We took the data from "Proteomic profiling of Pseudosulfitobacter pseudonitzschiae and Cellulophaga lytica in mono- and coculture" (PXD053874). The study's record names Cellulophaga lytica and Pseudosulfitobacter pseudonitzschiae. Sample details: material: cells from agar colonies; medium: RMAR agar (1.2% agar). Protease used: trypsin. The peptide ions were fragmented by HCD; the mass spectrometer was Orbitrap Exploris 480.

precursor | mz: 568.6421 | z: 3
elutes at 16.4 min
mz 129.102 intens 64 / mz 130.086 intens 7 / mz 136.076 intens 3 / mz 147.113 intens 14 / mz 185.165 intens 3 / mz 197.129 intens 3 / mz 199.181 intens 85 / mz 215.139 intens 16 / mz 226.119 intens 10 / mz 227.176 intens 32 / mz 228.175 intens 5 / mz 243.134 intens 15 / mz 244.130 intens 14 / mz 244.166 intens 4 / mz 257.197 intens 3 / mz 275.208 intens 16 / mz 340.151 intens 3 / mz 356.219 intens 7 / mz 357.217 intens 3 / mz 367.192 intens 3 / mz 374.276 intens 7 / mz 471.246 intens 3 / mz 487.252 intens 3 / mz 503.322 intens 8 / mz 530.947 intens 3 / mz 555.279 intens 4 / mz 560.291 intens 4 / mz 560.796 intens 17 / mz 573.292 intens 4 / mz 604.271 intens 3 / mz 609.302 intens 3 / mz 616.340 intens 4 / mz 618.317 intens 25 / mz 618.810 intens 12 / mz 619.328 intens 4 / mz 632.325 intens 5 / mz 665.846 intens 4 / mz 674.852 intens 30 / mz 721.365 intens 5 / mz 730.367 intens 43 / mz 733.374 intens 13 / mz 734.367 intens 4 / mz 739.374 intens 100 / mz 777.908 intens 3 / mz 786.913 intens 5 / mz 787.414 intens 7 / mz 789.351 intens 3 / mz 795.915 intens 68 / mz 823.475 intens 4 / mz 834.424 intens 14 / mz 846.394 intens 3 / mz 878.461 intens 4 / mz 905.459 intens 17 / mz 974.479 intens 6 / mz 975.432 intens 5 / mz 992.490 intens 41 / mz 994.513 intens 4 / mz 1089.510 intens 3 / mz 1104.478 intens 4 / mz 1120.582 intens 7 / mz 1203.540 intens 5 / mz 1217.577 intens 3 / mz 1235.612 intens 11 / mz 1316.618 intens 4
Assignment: ILEIDKSATDDEVKK (firm, 99%)
Backbone bonds with an ion: 13 of 14; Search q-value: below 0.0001; From protein: Heat shock protein DnaJ domain protein (Celly_1599, F0RA79); Position in protein: 187-201; Species: Cellulophaga lytica; Residues the ladder does not order: none
Annotation: {"129.10": "y1-H2O", "130.09": "y1-NH3", "147.11": "y1", "199.18": "a2", "215.14": "internal LE-CO", "227.18": "b2", "243.13": "internal LE", "244.13": "internal DK", "257.20": "y2-H2O", "275.21": "y2", "356.22": "b3", "367.19": "y6²⁺", "374.28": "y3", "471.25": "internal LEID", "503.32": "y4", "530.95": "y14³⁺", "560.80": "y10²⁺", "609.30": "y11-H2O²⁺", "665.85": "y12-H2O²⁺", "674.85": "y12²⁺", "730.37": "y13-H2O²⁺", "733.37": "y6", "739.37": "y13²⁺", "786.91": "y14-H2O²⁺", "787.41": "y14-H2O²⁺ M+1", "795.92": "y14²⁺", "834.42": "y7", "905.46": "y8", "974.48": "y9-H2O", "992.49": "y9", "1120.58": "y10", "1235.61": "y11"}